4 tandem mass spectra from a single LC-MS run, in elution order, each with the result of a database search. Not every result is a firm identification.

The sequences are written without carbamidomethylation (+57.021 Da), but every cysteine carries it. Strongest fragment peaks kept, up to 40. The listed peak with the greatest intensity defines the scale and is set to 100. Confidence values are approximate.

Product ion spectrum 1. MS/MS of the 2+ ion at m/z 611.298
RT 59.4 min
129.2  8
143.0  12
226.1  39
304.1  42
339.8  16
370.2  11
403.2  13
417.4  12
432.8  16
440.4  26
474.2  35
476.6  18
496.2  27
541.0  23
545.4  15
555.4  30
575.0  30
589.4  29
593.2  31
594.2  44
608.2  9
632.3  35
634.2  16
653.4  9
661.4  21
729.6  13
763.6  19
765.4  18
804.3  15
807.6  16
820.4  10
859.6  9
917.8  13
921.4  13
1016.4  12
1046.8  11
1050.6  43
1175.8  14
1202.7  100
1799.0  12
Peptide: AVESAMSQIER at M+1
Certainty: secure
What each peak is:
129.2  8 "n/a"
143.0  12 "a2"
226.1  39 "n/a"
304.1  42 "y2"
339.8  16 "n/a"
370.2  11 "b4-NH3"
403.2  13 "n/a"
417.4  12 "y3"
432.8  16 "n/a"
440.4  26 "b5-H2O"
474.2  35 "n/a"
476.6  18 "n/a"
496.2  27 "n/a"
541.0  23 "n/a"
545.4  15 "y4"
555.4  30 "n/a"
575.0  30 "n/a"
589.4  29 "b6"
593.2  31 "n/a"
594.2  44 "n/a"
608.2  9 "n/a"
632.3  35 "y5"
634.2  16 "n/a"
653.4  9 "n/a"
661.4  21 "n/a"
729.6  13 "n/a"
763.6  19 "y6"
765.4  18 "n/a"
804.3  15 "b8"
807.6  16 "n/a"
820.4  10 "n/a"
859.6  9 "n/a"
917.8  13 "n/a"
921.4  13 "y8"
1016.4  12 "n/a"
1046.8  11 "n/a"
1050.6  43 "y9"
1175.8  14 "n/a"
1202.7  100 "n/a"
1799.0  12 "n/a"

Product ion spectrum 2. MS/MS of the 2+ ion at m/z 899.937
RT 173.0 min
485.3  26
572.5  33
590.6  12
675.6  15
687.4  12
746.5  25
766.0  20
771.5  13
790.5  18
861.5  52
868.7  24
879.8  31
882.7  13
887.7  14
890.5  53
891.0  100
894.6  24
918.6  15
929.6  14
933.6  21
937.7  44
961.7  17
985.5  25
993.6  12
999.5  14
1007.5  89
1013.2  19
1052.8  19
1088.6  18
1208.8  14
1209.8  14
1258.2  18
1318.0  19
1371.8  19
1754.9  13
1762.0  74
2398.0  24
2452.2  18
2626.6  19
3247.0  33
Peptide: AELLYSLFDSSSFYR at M+1
Certainty: secure
What each peak is:
485.3  26 "y3"
572.5  33 "y4 or b5-H2O"
590.6  12 "b5"
675.6  15 "n/a"
687.4  12 "n/a"
746.5  25 "y6"
766.0  20 "n/a"
771.5  13 "n/a"
790.5  18 "b7"
861.5  52 "y7"
868.7  24 "n/a"
879.8  31 "n/a"
882.7  13 "n/a"
887.7  14 "n/a"
890.5  53 "precursor-H2O++"
891.0  100 "n/a"
894.6  24 "n/a"
918.6  15 "n/a"
929.6  14 "n/a"
933.6  21 "n/a"
937.7  44 "b8"
961.7  17 "n/a"
985.5  25 "n/a"
993.6  12 "n/a"
999.5  14 "n/a"
1007.5  89 "n/a"
1013.2  19 "n/a"
1052.8  19 "b9"
1088.6  18 "n/a"
1208.8  14 "y10 or b11-H2O"
1209.8  14 "n/a"
1258.2  18 "n/a"
1318.0  19 "n/a"
1371.8  19 "y11"
1754.9  13 "n/a"
1762.0  74 "n/a"
2398.0  24 "n/a"
2452.2  18 "n/a"
2626.6  19 "n/a"
3247.0  33 "n/a"

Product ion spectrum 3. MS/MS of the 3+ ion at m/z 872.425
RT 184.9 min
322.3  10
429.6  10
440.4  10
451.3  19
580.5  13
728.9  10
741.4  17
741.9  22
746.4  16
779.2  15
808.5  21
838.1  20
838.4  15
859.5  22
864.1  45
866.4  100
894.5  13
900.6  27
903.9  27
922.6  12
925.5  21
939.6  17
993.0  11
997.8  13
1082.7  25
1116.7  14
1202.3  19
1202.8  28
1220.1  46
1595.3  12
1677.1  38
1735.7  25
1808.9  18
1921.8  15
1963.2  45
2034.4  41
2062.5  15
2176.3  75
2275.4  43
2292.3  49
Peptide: ITSGFIASELINN[Deamidated]SQVMDLEEFR at M+1
Certainty: uncertain
Competing matches: ITSGFIASELIN[Deamidated]NSQVMDLEEFR at M+1 [outside chance]; ITSGFIASELINNSQ[Deamidated]VMDLEEFR at M+1 [outside chance]; ITSGFIASELINNSQVMDLEEFR at M+2 [outside chance]
What each peak is under the best match:
322.3  10 "y2"
429.6  10 "n/a"
440.4  10 "n/a"
451.3  19 "y3"
580.5  13 "y4"
728.9  10 "n/a"
741.4  17 "n/a"
741.9  22 "y12++"
746.4  16 "n/a"
779.2  15 "n/a"
808.5  21 "y6"
838.1  20 "n/a"
838.4  15 "b16++"
859.5  22 "n/a"
864.1  45 "n/a"
866.4  100 "precursor-H2O+++"
894.5  13 "n/a"
900.6  27 "n/a"
903.9  27 "b17++"
922.6  12 "y7-NH3"
925.5  21 "n/a"
939.6  17 "y7"
993.0  11 "n/a"
997.8  13 "n/a"
1082.7  25 "b20++"
1116.7  14 "n/a"
1202.3  19 "n/a"
1202.8  28 "n/a"
1220.1  46 "n/a"
1595.3  12 "n/a"
1677.1  38 "n/a"
1735.7  25 "n/a"
1808.9  18 "n/a"
1921.8  15 "b18"
1963.2  45 "n/a"
2034.4  41 "n/a"
2062.5  15 "n/a"
2176.3  75 "n/a"
2275.4  43 "n/a"
2292.3  49 "n/a"

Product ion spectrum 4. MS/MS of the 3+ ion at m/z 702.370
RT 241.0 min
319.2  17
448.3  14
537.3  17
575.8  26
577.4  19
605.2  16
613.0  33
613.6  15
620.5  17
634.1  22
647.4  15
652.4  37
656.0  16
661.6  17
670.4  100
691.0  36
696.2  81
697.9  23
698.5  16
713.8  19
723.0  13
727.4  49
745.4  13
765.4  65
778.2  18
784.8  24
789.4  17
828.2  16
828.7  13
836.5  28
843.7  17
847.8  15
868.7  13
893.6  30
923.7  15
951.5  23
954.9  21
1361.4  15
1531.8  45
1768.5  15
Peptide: KEDLLELIVQSAIDSMDGK at M+1
Certainty: favoured
Competing matches: KEDLLELIVQ[Deamidated]SAIDSMDGK [outside chance]
What each peak is under the best match:
319.2  17 "y3"
448.3  14 "n/a"
537.3  17 "y5"
575.8  26 "y11++"
577.4  19 "n/a"
605.2  16 "n/a"
613.0  33 "n/a"
613.6  15 "n/a"
620.5  17 "n/a"
634.1  22 "n/a"
647.4  15 "n/a"
652.4  37 "y6"
656.0  16 "n/a"
661.6  17 "b12-H2O++"
670.4  100 "b12++"
691.0  36 "n/a"
696.2  81 "precursor-H2O+++"
697.9  23 "n/a"
698.5  16 "n/a"
713.8  19 "n/a"
723.0  13 "n/a"
727.4  49 "n/a"
745.4  13 "n/a"
765.4  65 "y7"
778.2  18 "n/a"
784.8  24 "b14++"
789.4  17 "n/a"
828.2  16 "b15++"
828.7  13 "n/a"
836.5  28 "y8"
843.7  17 "n/a"
847.8  15 "n/a"
868.7  13 "n/a"
893.6  30 "b16++"
923.7  15 "n/a"
951.5  23 "n/a"
954.9  21 "n/a"
1361.4  15 "n/a"
1531.8  45 "n/a"
1768.5  15 "n/a"

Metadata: Organism: Desulfonema limicola str. Jadebusen. Proteogenomic study of substrate-dependent catabolic and regulatory networks in the sulfate-reducing family Desulfobacteraceae. This dataset covers shotgun proteomes (soluble fraction) of Desulfonema limicola grown anaerobically with different organic substrates, here butyrate and a fatty acid mix, in biological replicates. Sample details: strain: Jadebusen; material: cells; extract: whole-cell urea/thiourea lysate, tryptic in-solution digest (shotgun). enzyme=trypsin. Spectra were acquired on Bruker Daltonics amaZon series. Expect fragment mass errors of up to 0.5 m/z.